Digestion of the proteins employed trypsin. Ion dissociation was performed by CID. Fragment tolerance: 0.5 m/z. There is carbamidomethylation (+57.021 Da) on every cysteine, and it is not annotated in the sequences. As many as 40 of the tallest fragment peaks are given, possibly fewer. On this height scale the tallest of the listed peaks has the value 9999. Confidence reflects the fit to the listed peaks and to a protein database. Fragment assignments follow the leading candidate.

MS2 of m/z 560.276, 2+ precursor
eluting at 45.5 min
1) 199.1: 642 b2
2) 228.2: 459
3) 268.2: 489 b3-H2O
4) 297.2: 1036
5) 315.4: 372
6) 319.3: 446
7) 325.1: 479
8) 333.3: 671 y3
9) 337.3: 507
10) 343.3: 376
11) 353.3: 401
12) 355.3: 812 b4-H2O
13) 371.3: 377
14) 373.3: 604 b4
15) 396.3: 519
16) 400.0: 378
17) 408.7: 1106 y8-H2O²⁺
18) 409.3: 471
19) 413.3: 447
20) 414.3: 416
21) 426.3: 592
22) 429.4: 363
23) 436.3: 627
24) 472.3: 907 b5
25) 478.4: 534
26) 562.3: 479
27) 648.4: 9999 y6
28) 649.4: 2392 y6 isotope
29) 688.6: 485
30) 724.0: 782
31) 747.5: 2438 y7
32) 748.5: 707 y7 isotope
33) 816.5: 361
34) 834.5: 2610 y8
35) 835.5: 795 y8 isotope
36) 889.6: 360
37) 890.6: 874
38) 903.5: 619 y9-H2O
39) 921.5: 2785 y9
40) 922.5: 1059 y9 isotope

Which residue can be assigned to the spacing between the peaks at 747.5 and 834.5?
Between the peaks lies a gap of 87.0, matching serine (S), for which the residue mass is 87.0.

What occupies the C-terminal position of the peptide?
Arginine, symbol R.

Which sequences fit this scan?
TPSSVSPMGTR - 0.99

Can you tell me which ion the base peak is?
Identity of m/z 648.4: y6 - the last 6 residues (SPMGTR), charge 1+.

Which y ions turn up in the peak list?
y3, y6, y7, y8 and y9.

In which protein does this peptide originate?
Pkn protein (pkn, Q6MIK7, Bdellovibrio bacteriovorus), residues 418 to 428.